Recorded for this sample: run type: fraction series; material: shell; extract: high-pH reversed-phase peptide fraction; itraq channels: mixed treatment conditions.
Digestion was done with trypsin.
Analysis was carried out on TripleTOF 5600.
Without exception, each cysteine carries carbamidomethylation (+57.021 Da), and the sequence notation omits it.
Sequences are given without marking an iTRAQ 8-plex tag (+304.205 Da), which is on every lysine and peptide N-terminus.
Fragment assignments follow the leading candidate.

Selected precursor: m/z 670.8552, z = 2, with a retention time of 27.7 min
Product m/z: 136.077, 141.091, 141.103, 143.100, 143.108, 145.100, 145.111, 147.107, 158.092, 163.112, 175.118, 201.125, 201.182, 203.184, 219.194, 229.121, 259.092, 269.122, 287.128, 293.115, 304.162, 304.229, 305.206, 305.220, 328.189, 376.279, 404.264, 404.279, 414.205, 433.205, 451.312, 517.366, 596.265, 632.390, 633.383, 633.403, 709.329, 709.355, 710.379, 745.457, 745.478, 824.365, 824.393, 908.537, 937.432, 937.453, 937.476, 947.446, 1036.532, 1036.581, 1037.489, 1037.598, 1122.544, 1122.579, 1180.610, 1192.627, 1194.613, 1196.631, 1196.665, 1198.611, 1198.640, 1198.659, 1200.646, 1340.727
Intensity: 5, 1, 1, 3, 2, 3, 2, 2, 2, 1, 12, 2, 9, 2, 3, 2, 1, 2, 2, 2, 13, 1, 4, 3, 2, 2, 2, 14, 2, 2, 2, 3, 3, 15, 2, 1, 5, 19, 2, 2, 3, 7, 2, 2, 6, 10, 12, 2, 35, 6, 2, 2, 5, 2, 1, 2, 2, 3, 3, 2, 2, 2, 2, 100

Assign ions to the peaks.
ion	m/z
y1 +R	175.118
y2 +E	304.162
y3 +E	433.205
y4 +Y	596.265
y5 +I	709.355
y6 +D	824.365
y7 +L	937.453
b1 +V	404.279
b2 +L	517.366
b3 +D	632.390
b4 +I	745.478
b5 +Y	908.537
b6 +E	1037.598
y1-NH3	158.092
a1	376.279
p	1340.727
immonium Y	136.077

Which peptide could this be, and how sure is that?
VLDIYEER, 0.99

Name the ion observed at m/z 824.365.
m/z 824.365: y6, the last 6 residues (DIYEER), charge 1+.

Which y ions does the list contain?
y1, y2, y3, y4, y5, y6 and y7.

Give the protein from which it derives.
glutathione transferase (Ahy_B07g088526, A0A444YEQ7), residues 749 to 756 (shared; other genes: 4).